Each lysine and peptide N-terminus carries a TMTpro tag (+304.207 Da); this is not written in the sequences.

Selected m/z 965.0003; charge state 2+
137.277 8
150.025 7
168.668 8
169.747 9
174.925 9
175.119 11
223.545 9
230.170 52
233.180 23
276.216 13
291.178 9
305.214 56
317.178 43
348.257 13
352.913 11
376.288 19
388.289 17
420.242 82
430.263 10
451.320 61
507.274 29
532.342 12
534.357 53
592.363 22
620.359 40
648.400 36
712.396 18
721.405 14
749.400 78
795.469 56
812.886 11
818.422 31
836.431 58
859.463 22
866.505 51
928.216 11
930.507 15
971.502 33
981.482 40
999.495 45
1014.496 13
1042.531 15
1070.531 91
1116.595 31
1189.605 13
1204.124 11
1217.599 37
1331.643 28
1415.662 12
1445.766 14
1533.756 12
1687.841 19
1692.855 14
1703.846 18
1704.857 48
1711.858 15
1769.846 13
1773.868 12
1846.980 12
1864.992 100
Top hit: N[Deamidated]SLESYAFNM[Oxidation]K - 99%
Modifications: deamidation on N1 and oxidation on M10
Calculated mass: 1927.9847 Da
Matched intensity: 64%
Backbone bonds with an ion: 10 of 10
Source protein: Heat shock cognate 71 kDa protein (Hspa8, P63017)
Location: 540-550
Precursor neutral mass: 1927.986 Da
Stretches of unproven order: none
Fragment matches:
mz,ion
305.214,cleaved tag
420.242,b_1
451.320,y_1
507.274,b_2
534.357,y_2-CH4SO
592.363,a_3
620.359,b_3
648.400,y_3-CH4SO
712.396,y_3
721.405,a_4
749.400,b_4
795.469,y_4-CH4SO
818.422,b_5-H2O
836.431,b_5
859.463,y_4
866.505,y_5-CH4SO
930.507,y_5
971.502,a_6
981.482,b_6-H2O
999.495,b_6
1042.531,a_7
1070.531,b_7
1116.595,y_7-CH4SO
1189.605,a_8
1217.599,b_8
1331.643,b_9
1445.766,y_10-CH4SO

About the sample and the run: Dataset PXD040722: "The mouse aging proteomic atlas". The material is from Mus musculus. Recorded for this sample: strain: C57BL/6J; genotype: wild type; mixed in run: ages 6, 15, 24 and 30 months. Proteolytic enzyme: trypsin. These spectra were measured on Orbitrap Fusion Lumos.